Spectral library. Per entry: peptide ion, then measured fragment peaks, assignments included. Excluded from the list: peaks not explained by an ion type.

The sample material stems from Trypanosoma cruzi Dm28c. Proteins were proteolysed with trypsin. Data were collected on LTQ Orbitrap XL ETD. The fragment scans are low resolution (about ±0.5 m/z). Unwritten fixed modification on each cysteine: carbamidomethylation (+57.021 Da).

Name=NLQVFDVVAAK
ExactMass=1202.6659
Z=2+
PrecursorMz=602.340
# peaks
mass=200.1, height=14 a2 or y2-H2O | mass=228.2, height=14 b2 | mass=289.2, height=7 y3 | mass=338.3, height=7 b3-H2O | mass=339.2, height=8 b3-NH3 | mass=356.2, height=41 b3 | mass=388.2, height=13 y4 | mass=438.2, height=9 b4-NH3 | mass=455.2, height=27 b4 | mass=456.2, height=7 b4 M+1
mass=480.0, height=32 y9-H2O++ | mass=487.3, height=7 y5 | mass=545.5, height=23 y10++ | mass=749.4, height=100 y7 | mass=750.6, height=38 y7 M+1 | mass=816.5, height=5 b7 | mass=848.5, height=77 y8 | mass=849.5, height=26 y8 M+1 | mass=915.5, height=6 b8 | mass=959.6, height=5 y9-NH3
mass=976.5, height=85 y9 | mass=977.5, height=29 y9 M+1 | mass=1057.5, height=5 b10
Confidence: 0.99

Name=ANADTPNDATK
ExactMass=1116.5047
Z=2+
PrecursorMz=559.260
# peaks
mass=169.1, height=3 b2-NH3 | mass=186.0, height=16 b2 | mass=239.2, height=5 b3-H2O | mass=240.1, height=6 b3-NH3 | mass=248.2, height=4 y2 | mass=257.1, height=14 b3 | mass=301.2, height=3 y3-H2O | mass=319.3, height=7 y3 | mass=372.1, height=12 b4 | mass=434.3, height=3 y4
mass=455.3, height=9 b5-H2O | mass=456.2, height=25 b5-NH3 | mass=473.3, height=31 b5 | mass=474.3, height=5 b5 M+1 | mass=627.4, height=4 y6-H2O | mass=645.4, height=100 y6 | mass=646.3, height=26 y6 M+1 | mass=728.5, height=3 y7-H2O | mass=746.4, height=55 y7 | mass=747.4, height=15 y7 M+1
mass=799.3, height=3 b8 | mass=843.4, height=17 y8-H2O | mass=853.4, height=3 b9-NH3 | mass=861.4, height=48 y8 | mass=862.4, height=18 y8 M+1 | mass=932.4, height=46 y9 | mass=933.4, height=17 y9 M+1 | mass=953.5, height=3 b10-H2O | mass=971.5, height=5 b10
Confidence: 0.99

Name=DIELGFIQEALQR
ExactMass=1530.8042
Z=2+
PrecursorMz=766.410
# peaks
mass=358.2, height=26 b3 | mass=416.4, height=43 y3 | mass=487.4, height=48 y4 | mass=616.4, height=61 y5 | mass=652.6, height=72 y11++ | mass=657.3, height=24 b6-H2O | mass=675.4, height=68 b6 | mass=676.3, height=25 b6 M+1 | mass=788.5, height=32 b7 | mass=857.5, height=68 y7
mass=858.5, height=37 y7 M+1 | mass=1004.6, height=61 y8 | mass=1045.6, height=21 b9 | mass=1061.7, height=100 y9 | mass=1062.6, height=33 y9 M+1 | mass=1116.6, height=28 b10 | mass=1174.7, height=25 y10 | mass=1229.7, height=33 b11
Confidence: 0.99

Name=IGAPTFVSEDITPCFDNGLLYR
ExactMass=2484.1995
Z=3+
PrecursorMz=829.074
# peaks
mass=451.4, height=3 y3 | mass=587.4, height=2 b6 | mass=628.0, height=100 y10++ | mass=678.7, height=20 y11++ | mass=686.5, height=10 b7 | mass=792.7, height=5 y13++ | mass=850.5, height=5 y7 | mass=857.2, height=6 y14++ | mass=900.6, height=25 y15++ | mass=997.6, height=7 y8
mass=998.7, height=3 y8 M+1 | mass=1017.7, height=7 b10 | mass=1018.6, height=6 b10 M+1 | mass=1122.9, height=3 y19++ | mass=1130.5, height=5 b11 | mass=1213.6, height=8 b12-H2O | mass=1214.6, height=5 b12-H2O M+1 | mass=1231.6, height=19 b12 | mass=1232.6, height=15 b12 M+1 | mass=1254.7, height=16 y10
mass=1255.7, height=8 y10 M+1
Confidence: 0.99

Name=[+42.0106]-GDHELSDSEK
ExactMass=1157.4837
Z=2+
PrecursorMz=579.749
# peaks
mass=352.1, height=56 b3 | mass=363.2, height=68 y3 | mass=453.2, height=25 a4 | mass=481.2, height=100 b4 | mass=530.4, height=35 y9++ | mass=594.3, height=36 b5 | mass=678.3, height=91 y6 | mass=679.4, height=32 y6 M+1 | mass=778.3, height=24 b7-H2O | mass=796.3, height=60 b7
mass=807.4, height=73 y7 | mass=994.5, height=22 b9-H2O
Confidence: 0.99

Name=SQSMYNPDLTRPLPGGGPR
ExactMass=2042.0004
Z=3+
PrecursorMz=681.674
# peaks
mass=216.0, height=3 b2 | mass=561.0, height=10 y11++ | mass=618.5, height=2 y12++ | mass=724.0, height=26 y14++ | mass=750.4, height=5 y8 | mass=751.4, height=2 y8 M+1 | mass=805.6, height=46 y15++ | mass=871.1, height=29 y16++ | mass=905.7, height=14 y17-H2O++ or y17-NH3++ | mass=906.4, height=5 y9
mass=914.7, height=100 y17++
Confidence: 0.99